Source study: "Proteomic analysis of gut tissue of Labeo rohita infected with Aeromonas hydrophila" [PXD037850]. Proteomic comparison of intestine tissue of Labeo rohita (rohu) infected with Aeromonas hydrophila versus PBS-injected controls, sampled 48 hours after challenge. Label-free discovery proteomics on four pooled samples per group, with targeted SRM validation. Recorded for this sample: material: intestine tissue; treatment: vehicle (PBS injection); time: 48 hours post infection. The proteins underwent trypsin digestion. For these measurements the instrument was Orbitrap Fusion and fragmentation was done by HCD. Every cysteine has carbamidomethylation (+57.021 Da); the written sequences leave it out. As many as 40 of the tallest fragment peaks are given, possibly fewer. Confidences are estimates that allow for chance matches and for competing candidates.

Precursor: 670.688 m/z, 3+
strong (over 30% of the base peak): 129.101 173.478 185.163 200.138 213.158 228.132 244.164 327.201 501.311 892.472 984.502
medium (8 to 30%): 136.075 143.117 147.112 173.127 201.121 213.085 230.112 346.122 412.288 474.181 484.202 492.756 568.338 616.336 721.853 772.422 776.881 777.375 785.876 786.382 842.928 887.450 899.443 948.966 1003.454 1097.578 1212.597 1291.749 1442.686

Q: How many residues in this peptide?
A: 18 amino acid residues.

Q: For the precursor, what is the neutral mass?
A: The value is 2009.042 Da, the product of (m/z − 1.00728) and 3.

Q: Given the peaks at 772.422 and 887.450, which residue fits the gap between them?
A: Here the gap is 115.028, a match for aspartate (D) with its residue mass of 115.027.

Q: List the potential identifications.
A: LVNIQTEDLPDGVDPTRK
Conf.: 99%

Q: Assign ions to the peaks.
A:
y1: 147.112
y4: 501.311
y5: 616.336
y7: 772.422
y8: 887.450
y9: 984.502
y9²⁺: 492.756
y10: 1097.578
y11: 1212.597
y13: 1442.686
y13²⁺: 721.853
y14²⁺: 785.876
y16²⁺: 899.443
b2: 213.158
b3: 327.201
b5: 568.338
y1-H2O: 129.101
y14-H2O²⁺: 776.881
y14-NH3²⁺: 777.375
a2: 185.163
NI-CO internal: 200.138
PD internal: 213.085
NI internal: 228.132
QT internal: 230.112
TED internal: 346.122
QTED internal: 474.181
PDGVD internal: 484.202
y14²⁺ M+1: 786.382

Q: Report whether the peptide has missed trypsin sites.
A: The count is 1, after R17.